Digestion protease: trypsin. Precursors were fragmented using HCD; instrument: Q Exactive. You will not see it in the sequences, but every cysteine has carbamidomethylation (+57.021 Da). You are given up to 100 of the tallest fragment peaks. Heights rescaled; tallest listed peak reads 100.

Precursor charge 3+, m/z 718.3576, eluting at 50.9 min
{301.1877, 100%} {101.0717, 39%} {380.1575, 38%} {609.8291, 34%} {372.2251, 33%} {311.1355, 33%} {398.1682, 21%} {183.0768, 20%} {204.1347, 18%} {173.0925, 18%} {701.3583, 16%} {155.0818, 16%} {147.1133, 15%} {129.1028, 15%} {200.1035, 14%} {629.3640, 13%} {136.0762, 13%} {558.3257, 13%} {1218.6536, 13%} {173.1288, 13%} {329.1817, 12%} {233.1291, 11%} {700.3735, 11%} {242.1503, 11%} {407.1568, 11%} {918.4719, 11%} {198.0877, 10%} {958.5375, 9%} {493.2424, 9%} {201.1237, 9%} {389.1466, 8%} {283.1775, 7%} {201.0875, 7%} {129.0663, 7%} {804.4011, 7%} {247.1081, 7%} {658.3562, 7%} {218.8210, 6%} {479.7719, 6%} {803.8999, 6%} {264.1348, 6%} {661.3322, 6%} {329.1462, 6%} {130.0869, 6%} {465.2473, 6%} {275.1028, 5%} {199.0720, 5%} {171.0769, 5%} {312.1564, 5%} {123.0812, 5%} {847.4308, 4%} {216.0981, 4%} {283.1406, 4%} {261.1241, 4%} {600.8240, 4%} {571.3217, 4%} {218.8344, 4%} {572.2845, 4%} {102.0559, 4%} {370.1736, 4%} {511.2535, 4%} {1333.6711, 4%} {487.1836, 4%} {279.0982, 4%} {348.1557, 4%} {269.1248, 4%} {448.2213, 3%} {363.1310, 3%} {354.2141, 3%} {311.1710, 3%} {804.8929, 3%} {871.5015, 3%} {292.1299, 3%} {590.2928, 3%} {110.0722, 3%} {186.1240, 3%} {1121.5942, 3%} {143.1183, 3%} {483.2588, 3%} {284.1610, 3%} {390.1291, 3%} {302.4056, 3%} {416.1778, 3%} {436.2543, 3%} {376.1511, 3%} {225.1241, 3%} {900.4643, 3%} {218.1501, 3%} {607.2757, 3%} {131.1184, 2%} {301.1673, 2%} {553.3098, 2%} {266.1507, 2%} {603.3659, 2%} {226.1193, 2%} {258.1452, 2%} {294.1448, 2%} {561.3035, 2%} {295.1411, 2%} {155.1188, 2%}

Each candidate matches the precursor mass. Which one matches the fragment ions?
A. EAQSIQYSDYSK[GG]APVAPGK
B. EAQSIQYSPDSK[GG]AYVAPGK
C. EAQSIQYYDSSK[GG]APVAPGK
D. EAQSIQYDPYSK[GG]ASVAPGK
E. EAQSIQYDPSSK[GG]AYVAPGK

The answer is D, EAQSIQYDPYSK[GG]ASVAPGK.

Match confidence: 0.99
Matched peaks:
y1+: 147.1133
y2+: 204.1347
y3+: 301.1877
y4+: 372.2251
y6+: 558.3257
y7+: 629.3640
y8+: 871.5015
y8++: 436.2543
y9+: 958.5375
y9++: 479.7719
y10+: 1121.5942
y10++: 561.3035
y11+: 1218.6536
y11++: 609.8291
y12+: 1333.6711
b2+: 201.0875
b3+: 329.1462
b4+: 416.1778
y1-H2O+: 129.1028
y1-NH3+: 130.0869
y2-H2O+: 186.1240
y3-H2O+: 283.1775
y3-NH3+: 284.1610
y4-H2O+: 354.2141
y11-H2O++: 600.8240
y14-H2O++: 803.8999
b2-H2O+: 183.0768
b3-H2O+: 311.1355
b4-H2O+: 398.1682
b5-H2O+: 511.2535
a1+: 102.0559
a2+: 173.0925
internal-PG: 155.0818
internal-SI-CO: 173.1288
internal-QS-H2O: 198.0877
internal-AQ: 200.1035
internal-SI: 201.1237
internal-QS: 216.0981
internal-APG: 226.1193
internal-PY-CO: 233.1291
internal-IQ: 242.1503
internal-ASV: 258.1452
internal-PY: 261.1241
internal-QY-CO: 264.1348
internal-YD: 279.0982
internal-QY: 292.1299
internal-QSI-H2O: 311.1710
internal-QSI: 329.1817
internal-PYS: 348.1557
internal-YDP: 376.1511
internal-QYD: 407.1568
internal-YSK[GG]: 493.2424
internal-PYSK[GG]: 590.2928
internal-PYSK[GG]A: 661.3322
immonium Q: 101.0717
immonium Y: 136.0762
y14-H2O++ M+1: 804.4011